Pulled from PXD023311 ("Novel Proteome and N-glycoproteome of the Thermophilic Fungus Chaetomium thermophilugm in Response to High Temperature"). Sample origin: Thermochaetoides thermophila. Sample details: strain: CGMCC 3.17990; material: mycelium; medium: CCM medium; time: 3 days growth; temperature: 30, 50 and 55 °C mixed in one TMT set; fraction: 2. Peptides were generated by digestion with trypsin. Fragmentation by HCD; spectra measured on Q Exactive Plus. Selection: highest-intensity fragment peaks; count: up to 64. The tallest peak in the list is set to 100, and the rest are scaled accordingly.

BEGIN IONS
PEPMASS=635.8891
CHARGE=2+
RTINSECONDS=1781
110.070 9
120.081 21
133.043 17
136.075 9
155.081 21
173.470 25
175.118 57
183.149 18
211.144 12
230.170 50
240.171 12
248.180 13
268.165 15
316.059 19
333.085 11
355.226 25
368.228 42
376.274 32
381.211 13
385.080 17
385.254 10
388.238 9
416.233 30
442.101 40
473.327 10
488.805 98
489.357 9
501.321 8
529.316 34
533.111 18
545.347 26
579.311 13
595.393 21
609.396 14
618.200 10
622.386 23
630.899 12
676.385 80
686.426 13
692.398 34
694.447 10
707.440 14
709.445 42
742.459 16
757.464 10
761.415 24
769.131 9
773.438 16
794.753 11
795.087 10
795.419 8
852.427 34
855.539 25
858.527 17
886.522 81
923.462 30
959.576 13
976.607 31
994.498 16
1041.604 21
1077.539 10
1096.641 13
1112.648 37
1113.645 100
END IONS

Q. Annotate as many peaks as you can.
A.
175.12	y1 +R
385.25	y3 +PI
595.39	y5 +PL
742.46	y6 +F
855.54	y7 +I
416.23	b2 +(tmt)-GE
529.32	b3 +I
676.39	b4 +F
773.44	b5 +P
886.52	b6 +L
368.23	y3-NH3
388.24	a2
501.32	a3
858.53	a6
120.08	imm F
230.17	whole tag

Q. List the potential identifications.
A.
1) (tmt)-GEIFPLPIR	very likely

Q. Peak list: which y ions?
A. y1, y3, y5, y6 and y7.

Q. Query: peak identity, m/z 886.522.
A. Peak m/z 886.522 -> b6: the first 6 residues (GEIFPL), charge 1+.